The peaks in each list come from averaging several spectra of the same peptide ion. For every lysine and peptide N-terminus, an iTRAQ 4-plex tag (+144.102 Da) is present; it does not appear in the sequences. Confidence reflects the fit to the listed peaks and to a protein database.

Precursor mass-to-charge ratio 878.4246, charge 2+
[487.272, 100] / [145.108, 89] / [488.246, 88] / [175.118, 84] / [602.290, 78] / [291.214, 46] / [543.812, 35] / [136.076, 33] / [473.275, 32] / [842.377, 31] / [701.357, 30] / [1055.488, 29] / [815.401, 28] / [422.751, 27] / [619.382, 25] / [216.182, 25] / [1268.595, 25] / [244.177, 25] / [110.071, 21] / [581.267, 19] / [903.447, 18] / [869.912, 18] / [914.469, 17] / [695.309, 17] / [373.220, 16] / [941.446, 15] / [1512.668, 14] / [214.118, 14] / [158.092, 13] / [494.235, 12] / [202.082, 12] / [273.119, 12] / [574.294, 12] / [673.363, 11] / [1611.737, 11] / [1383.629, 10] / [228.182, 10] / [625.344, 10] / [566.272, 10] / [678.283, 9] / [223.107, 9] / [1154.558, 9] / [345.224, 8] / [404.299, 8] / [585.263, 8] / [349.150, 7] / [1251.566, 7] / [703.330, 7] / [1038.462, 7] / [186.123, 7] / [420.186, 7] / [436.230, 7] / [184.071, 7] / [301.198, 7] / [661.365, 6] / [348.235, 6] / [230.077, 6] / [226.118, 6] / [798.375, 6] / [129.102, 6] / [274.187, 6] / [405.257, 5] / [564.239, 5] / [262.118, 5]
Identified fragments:
175.118  y1
494.235  y4
581.267  y5
695.309  y6
842.377  y7
941.446  y8
1055.488  y9
1154.558  y10
1268.595  y11
1383.629  y12
1512.668  y13
244.177  b1
373.220  b2
488.246  b3
602.290  b4
701.357  b5
815.401  b6
914.469  b7
158.092  y1-NH3
273.119  y2-NH3
420.186  y3-NH3
564.239  y5-NH3
678.283  y6-NH3
1038.462  y9-NH3
1251.566  y11-NH3
585.263  b4-NH3
798.375  b6-NH3
216.182  a1
345.224  a2
574.294  a4
673.363  a5
869.912  prec-NH3^2
184.071  int NS-H2O
186.123  int NV-CO
202.082  int NS
214.118  int NV
230.077  int DN
262.118  int FN
349.150  int FNS
145.108  whole tag
Best candidate: VEDNVNVFNSGFDR [99%]
Chemical formula: C73[13C]3H114N21[15N]O26; Monoisotopic mass: 1754.8346 Da; Residues the ladder does not order: G11-D13

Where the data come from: Material from Plasmodium falciparum was analysed. Fragmented using HCD.